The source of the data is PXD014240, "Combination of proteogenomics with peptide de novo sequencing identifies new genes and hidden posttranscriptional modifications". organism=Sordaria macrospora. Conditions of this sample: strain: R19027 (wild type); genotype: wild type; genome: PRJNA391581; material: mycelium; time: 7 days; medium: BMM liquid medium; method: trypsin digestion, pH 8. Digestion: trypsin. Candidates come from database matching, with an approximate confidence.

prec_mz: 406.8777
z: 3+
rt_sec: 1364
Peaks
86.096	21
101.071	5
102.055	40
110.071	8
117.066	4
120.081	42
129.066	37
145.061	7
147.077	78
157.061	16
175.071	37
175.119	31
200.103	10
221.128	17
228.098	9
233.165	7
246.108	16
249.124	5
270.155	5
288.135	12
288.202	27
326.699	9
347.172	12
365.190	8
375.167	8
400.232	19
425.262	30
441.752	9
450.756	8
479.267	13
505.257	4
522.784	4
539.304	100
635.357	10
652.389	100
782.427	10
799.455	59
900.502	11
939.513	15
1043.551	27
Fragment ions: {"175.119": "y1 +R", "288.202": "y2 +I", "425.262": "y3 +H", "539.304": "y4 +N", "270.155": "y4(2+)", "652.389": "y5 +L", "326.699": "y5(2+)", "799.455": "y6 +F", "400.232": "y6(2+)", "900.502": "y7 +T", "450.756": "y7(2+)", "479.267": "y8(2+) +G", "522.784": "y9(2+) +S", "175.071": "b2 +SS", "635.357": "y5-NH3", "782.427": "y6-NH3", "441.752": "y7-H2O(2+)", "939.513": "y8-H2O", "157.061": "b2-H2O", "147.077": "a2", "117.066": "int SG-CO", "145.061": "int SG", "221.128": "int TF-CO", "228.098": "int SGT-H2O", "246.108": "int SGT", "249.124": "int TF", "365.190": "int LNH", "86.096": "imm(L/I)", "110.071": "imm(H)", "120.081": "imm(F)"}
Top candidate: SSSGTFLNHIR
Est. probability: 99%
Mods: none
Precursor error: -3.3 ppm
Intensity explained: 82%
Protein's organism: Sordaria macrospora
Measured neutral mass: 1217.611 Da
Residues the ladder does not order: none